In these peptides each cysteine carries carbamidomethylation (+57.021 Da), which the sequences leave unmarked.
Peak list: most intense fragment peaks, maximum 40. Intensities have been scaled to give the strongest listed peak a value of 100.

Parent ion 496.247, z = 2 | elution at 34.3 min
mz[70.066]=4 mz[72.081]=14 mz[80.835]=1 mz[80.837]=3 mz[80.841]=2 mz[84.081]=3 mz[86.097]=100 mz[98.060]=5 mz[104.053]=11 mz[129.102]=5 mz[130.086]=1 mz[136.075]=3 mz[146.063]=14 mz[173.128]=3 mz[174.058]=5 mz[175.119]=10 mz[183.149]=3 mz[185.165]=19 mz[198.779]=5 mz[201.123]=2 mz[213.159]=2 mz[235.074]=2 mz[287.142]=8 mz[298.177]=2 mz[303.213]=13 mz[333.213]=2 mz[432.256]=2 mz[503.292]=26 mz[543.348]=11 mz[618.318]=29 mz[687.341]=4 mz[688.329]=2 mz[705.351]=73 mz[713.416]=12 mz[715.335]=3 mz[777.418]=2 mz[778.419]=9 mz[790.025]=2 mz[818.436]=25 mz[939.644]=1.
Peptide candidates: {"(ac)-MLSDAEKR": "99%"}
Formula: C40H70N12O15S
Calculated monoisotopic mass: 990.4804 Da
Intensity explained: 74%
Cleavages seen: 7 of 7
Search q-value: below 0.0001
From protein: Alpha-1,4 glucan phosphorylase (A0A3Q0KNL7)
Location: 1-8
Observed mass: 990.479 Da
Order not shown by the fragments: none
Labelled peaks: K-NH3 immonium at 84.081, L/I immonium at 86.097, M immonium at 104.053, a1 at 146.063, int(LS-CO) at 173.128, b1 at 174.058, y1 at 175.119, int(LS) at 201.123, b2 at 287.142, y2 at 303.213, y3 at 432.256, y4 at 503.292, y5 at 618.318, y6-H2O at 687.341, y6-NH3 at 688.329, y6 at 705.351, y7 at 818.436

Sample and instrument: Taxon: Schistosoma mansoni. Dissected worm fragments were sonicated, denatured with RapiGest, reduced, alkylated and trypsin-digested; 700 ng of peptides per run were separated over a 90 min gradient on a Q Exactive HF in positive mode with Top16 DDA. Sample details: material: esophageal fragment of adult worm; time: adult, 45 days after mouse infection. Cleavage enzyme: trypsin. MS/MS acquired on Q Exactive HF.